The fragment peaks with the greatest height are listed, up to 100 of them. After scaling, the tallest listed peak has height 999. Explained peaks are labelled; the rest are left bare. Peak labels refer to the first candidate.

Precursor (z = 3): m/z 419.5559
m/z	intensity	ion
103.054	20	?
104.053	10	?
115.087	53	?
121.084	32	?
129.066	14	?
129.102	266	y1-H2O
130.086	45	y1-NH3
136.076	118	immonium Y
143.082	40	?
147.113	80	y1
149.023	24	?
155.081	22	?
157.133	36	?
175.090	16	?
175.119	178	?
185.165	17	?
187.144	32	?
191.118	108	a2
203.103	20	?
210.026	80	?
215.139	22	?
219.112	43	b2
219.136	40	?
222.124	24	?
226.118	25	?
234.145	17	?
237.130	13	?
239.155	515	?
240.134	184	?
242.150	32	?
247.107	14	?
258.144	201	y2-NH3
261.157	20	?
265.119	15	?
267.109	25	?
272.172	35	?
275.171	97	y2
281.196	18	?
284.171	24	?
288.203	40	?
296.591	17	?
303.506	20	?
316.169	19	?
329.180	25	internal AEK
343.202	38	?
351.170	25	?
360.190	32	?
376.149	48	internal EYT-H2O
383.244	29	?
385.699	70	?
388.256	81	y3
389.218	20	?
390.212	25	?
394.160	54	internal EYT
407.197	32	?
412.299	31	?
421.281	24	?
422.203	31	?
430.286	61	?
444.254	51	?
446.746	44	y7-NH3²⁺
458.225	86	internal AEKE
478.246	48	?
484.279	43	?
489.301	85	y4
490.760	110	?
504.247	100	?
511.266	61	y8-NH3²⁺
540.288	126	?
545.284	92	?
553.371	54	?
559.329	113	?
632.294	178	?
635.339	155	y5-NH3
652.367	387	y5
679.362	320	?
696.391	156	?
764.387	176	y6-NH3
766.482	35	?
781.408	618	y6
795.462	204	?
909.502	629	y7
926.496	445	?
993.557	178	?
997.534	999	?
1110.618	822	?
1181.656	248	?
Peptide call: FAEKEYTIQK
Estimated confidence: high
Lower-ranked matches: n/a
Calculated mass: 1255.6449 Da; Precursor mass error: +0.8 ppm; Backbone bonds with an ion: 8 of 9; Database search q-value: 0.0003; From protein: Eukaryotic translation initiation factor 3 subunit B (CHLRE_03g190100v5, A8IRV6); Residues: 692-701; Species: Chlamydomonas reinhardtii
Probably co-isolated: AALAMVHEVRR/3 at m/z 418.24, with 143.082 b2, 175.119 y1, 430.286 y3, 559.329 y4, 696.391 y5, 795.462 y6, 926.496 y7, 997.534 y8, 1110.618 y9, 1181.656 y10

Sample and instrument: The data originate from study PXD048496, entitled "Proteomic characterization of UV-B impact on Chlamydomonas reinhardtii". The biological material was derived from Chlamydomonas reinhardtii. Sample conditions: material: cells, membrane-enriched pellet; treatment: UV-B; time: 16 h; medium: High Salt Medium. Proteolysis: trypsin. Data acquired on Q Exactive HF.